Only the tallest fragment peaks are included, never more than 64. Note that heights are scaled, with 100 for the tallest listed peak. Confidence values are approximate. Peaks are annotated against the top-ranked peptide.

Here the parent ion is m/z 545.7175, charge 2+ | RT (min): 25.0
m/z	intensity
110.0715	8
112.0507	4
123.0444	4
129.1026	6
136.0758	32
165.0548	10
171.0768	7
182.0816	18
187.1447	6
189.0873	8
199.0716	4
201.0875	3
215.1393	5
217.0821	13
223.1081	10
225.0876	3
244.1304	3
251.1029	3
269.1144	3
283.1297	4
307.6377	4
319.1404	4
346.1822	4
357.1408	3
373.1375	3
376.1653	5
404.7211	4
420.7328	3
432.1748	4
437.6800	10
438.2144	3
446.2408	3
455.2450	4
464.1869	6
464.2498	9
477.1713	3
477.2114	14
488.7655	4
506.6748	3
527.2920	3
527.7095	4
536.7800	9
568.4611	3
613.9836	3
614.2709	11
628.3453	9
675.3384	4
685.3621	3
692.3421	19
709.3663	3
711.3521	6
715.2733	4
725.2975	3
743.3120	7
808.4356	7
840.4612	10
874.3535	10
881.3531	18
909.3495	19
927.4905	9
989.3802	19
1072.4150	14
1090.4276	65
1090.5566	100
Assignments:
1090.4276: precursor
136.0758: immonium Y
989.3802: y8
909.3495: b8
881.3531: a8
182.0816: y1
477.2114: y4
217.0821: b2
614.2709: y5
874.3535: y7
437.6800: y7++
110.0715: immonium H
189.0873: a2
743.3120: y6
376.1653: y3
319.1404: y2
307.6377: y5++
199.0716: b2-H2O
715.2733: b6
725.2975: y6-H2O
477.1713: b4
Peptide candidates:
1) TDMEHTGHY, almost certain, 99%
Modifications: none
Theoretical neutral mass: 1089.4186 Da
Share of listed intensity explained: 46%
Bond coverage: 8 of 8
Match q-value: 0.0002
From protein: Protein EVI2A (EVI2A, P22794)
Protein's organism: Homo sapiens
Neutral mass: 1089.420 Da

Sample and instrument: The sample derives from Homo sapiens. Experimental condition: material: primary tumor tissue (colon); clinical group: colorectal signet ring cell carcinoma; extract: HLA class I peptides (W6/32 immunoprecipitation). Peptides analyzed as is, no protease digest. The data come from Orbitrap Ascend.